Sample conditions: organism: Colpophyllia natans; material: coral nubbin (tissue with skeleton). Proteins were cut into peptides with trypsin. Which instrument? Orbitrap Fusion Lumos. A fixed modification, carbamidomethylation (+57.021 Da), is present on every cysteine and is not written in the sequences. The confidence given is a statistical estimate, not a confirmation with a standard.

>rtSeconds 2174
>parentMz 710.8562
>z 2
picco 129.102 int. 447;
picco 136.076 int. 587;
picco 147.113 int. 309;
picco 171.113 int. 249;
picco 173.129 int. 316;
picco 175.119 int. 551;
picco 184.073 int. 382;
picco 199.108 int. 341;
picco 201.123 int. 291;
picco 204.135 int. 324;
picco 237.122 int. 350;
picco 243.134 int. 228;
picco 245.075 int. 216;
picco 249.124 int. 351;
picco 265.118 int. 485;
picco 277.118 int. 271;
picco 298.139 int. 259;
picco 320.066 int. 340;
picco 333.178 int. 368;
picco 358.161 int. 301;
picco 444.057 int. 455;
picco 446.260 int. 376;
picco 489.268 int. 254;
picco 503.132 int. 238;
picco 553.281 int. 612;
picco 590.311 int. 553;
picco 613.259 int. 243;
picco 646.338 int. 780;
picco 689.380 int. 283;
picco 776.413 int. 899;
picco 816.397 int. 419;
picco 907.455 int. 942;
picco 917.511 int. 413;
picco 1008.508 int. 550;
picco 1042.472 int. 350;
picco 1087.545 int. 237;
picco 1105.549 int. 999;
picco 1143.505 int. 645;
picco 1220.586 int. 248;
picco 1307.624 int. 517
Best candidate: ISDPTMSVTNVEK
Confidence: almost certain
Mods: none | Formula: C59H101N15O23S | Calculated mass: 1419.6915 Da | Error: +4.4 ppm | Explained intensity: 49% | Bonds covered: 10 of 12 | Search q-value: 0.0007 | Order not fixed by the main ion series: N10-E12
Peak identities: 129.102 -> y1-H2O, 147.113 -> y1, 171.113 -> internal PT-CO, 173.129 -> a2, 199.108 -> internal PT, 201.123 -> b2, 298.139 -> b3-H2O, 489.268 -> y4, 553.281 -> y10++, 590.311 -> y5, 689.380 -> y6, 776.413 -> y7, 907.455 -> y8, 1008.508 -> y9, 1087.545 -> y10-H2O, 1105.549 -> y10, 1220.586 -> y11, 1307.624 -> y12